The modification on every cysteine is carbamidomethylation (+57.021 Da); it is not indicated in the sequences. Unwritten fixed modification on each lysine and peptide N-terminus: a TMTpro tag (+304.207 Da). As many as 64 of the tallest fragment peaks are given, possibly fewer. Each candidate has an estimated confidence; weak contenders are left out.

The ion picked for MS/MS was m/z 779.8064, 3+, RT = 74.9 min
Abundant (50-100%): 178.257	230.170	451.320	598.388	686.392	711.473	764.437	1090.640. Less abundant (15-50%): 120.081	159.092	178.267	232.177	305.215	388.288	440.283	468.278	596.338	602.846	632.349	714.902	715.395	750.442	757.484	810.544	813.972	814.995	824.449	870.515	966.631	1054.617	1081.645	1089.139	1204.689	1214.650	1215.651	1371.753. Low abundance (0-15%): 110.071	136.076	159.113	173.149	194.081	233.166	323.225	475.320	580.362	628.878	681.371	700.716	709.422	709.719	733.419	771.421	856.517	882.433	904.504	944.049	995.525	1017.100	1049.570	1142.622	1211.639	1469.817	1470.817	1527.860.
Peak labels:
120.081 → immonium F
136.076 → immonium Y
305.215 → tag ion
440.283 → a1
451.320 → y1
468.278 → b1
596.338 → b2
598.388 → y2
628.878 → b5++
686.392 → b6++
709.422 → b3
711.473 → y3
714.902 → b7++
757.484 → y8++
764.437 → b8++
810.544 → y4
813.972 → b9++
814.995 → y9++
824.449 → b4
870.515 → b10++
944.049 → b11++
966.631 → y6
1527.860 → b8
Match: YQLDKDGVVLFK [secure]
PTMs: only the fixed ones | Formula: C91[13C]21H180N18[15N]6O28 | Calculated mass: 2336.3926 Da | Explained intensity: 52% | Bond coverage: 11 of 11 | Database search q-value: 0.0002 | Species: Mus musculus | Order taken from the database: none

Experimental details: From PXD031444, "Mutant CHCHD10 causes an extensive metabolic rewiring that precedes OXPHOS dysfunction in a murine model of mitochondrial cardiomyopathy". Sampled organism(s): Mus musculus. Sample details: material: heart. enzyme=trypsin. Measured on Orbitrap Fusion Lumos (HCD).